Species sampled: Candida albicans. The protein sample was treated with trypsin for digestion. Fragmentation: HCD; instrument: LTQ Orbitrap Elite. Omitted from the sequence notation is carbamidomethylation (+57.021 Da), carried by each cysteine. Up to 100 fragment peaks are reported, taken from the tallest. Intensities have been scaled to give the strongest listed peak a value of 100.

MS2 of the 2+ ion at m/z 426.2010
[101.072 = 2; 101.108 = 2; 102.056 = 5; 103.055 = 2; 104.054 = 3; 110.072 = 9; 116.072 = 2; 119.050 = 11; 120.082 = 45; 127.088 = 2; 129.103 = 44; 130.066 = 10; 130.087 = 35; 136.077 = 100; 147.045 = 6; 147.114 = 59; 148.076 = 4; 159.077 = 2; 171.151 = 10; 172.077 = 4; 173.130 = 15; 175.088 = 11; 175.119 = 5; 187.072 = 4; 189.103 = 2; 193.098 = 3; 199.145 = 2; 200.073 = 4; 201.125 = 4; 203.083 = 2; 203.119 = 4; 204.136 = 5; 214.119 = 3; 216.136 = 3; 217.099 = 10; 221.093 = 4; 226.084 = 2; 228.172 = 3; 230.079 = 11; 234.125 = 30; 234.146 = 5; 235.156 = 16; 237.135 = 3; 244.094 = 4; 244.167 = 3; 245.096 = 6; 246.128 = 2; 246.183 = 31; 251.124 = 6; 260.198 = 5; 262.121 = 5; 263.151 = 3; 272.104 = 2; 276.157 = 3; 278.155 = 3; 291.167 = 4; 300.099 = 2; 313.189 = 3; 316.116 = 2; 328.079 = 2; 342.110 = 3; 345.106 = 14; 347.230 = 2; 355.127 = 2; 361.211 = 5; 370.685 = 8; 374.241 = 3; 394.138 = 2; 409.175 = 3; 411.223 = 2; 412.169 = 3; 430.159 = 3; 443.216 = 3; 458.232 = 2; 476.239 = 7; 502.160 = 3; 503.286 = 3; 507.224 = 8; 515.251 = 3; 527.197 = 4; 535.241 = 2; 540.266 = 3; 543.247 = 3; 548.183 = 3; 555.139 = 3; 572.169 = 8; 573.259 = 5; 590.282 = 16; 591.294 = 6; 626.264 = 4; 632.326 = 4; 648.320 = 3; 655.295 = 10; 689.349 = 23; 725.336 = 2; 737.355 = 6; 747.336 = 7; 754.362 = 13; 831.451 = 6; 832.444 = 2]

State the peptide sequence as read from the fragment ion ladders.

The precursor at m/z 426.2010 with charge 2+ has a neutral mass of 850.387 Da.

y ions read from the C-terminal end; the starting point is water plus a proton (19.018):
y1 147.114: +128.096 = K
y2 246.183: +99.069 = V
y3 361.211: +115.028 = D
y4 476.239: +115.028 = D
y5 590.282: +114.043 = N
y6 737.355: +147.073 = F
Last y -> MH+ (whole peptide): 114.04 = N

The spectrum is assigned to NFNDDVK, calculated mass 850.382 Da.

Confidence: confident
Assignments: [(147.114, "y1"), (246.183, "y2"), (361.211, "y3"), (476.239, "y4"), (590.282, "y5"), (737.355, "y6"), (262.121, "b2"), (129.103, "y1-H2O"), (130.087, "y1-NH3"), (228.172, "y2-H2O"), (458.232, "y4-H2O"), (573.259, "y5-NH3"), (245.096, "b2-NH3"), (234.125, "a2"), (345.106, "int(NDD)"), (101.108, "imm(K)"), (120.082, "imm(F)")]